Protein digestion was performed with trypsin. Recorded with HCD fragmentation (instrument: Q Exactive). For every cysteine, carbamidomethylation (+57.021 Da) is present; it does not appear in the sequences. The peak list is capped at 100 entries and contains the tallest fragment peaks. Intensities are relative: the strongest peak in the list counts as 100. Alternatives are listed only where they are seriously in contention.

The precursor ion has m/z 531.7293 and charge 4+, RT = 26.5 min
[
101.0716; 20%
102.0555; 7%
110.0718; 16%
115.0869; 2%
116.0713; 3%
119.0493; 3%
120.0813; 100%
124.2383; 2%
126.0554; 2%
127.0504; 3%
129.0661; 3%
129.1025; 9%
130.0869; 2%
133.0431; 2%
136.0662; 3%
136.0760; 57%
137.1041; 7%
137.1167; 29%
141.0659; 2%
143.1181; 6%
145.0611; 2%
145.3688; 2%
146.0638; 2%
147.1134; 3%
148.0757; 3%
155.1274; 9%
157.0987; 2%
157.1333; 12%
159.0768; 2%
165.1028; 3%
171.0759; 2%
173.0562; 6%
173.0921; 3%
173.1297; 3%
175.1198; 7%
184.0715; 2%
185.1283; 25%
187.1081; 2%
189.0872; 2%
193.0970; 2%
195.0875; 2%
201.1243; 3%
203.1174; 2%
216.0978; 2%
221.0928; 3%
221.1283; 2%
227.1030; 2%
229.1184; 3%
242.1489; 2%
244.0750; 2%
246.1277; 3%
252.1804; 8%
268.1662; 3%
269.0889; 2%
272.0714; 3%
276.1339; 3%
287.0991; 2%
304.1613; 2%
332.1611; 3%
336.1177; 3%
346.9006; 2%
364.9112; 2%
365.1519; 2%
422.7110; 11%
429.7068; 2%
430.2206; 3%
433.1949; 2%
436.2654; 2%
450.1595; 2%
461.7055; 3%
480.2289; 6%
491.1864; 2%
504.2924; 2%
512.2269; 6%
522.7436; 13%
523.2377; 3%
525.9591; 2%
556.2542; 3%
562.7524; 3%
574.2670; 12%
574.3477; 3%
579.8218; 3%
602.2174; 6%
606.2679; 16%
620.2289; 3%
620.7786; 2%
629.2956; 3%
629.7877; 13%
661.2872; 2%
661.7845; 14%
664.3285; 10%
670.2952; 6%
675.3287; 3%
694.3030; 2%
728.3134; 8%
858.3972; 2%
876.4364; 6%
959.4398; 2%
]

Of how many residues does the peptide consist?
Number of residues: 19.

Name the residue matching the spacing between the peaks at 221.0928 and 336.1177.
A residue mass of 115.0269, that of aspartate (D), matches the observed gap of 115.0249.

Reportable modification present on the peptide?
Yes, modified as follows: oxidation on M18 and a heavy SILAC label on R19.

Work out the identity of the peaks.
imm F: 120.0813
imm Y: 136.0760
y1: 185.1283
imm Q: 101.0716
imm H: 110.0718
y10^2: 606.2679
y11-NH3^2: 661.7845
y10-CH4SO^2: 574.2670
y5: 728.3134
int(GD): 173.0562
y8^2: 512.2269
y8-CH4SO^2: 480.2289
y11^2: 670.2952
y2-CH4SO: 268.1662
y4-NH3^2: 276.1339
b3: 336.1177
y2: 332.1611
y9^2: 562.7524
b2: 221.0928
int(GS-H2O): 127.0504
y7^2: 461.7055
b7-H2O: 620.2289
y4-CH4SO: 504.2924
a2: 193.0970
int(ST): 189.0872
int(ST-H2O): 171.0759
y7-CH4SO: 858.3972
y11-H2O^2: 661.2872
int(TG): 159.0768
int(QS): 216.0978
imm C(cam): 133.0431
b5: 450.1595
int(GDGG): 287.0991
int(GS): 145.0611
int(GH): 195.0875
y6^2: 433.1949
y7-CH4SO^2: 429.7068
int(TG-H2O): 141.0659

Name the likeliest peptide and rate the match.
YGDGGSTFQSTTGHCVHM[+15.9949]R[+10.0083], confident

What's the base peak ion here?
The signal at m/z 120.0813 is annotated imm F: the immonium ion of phenylalanine.

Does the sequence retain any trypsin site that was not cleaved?
The peptide contains none.

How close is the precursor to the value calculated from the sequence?
Referenced to the computed m/z of 531.7279, the error is +2.7 ppm.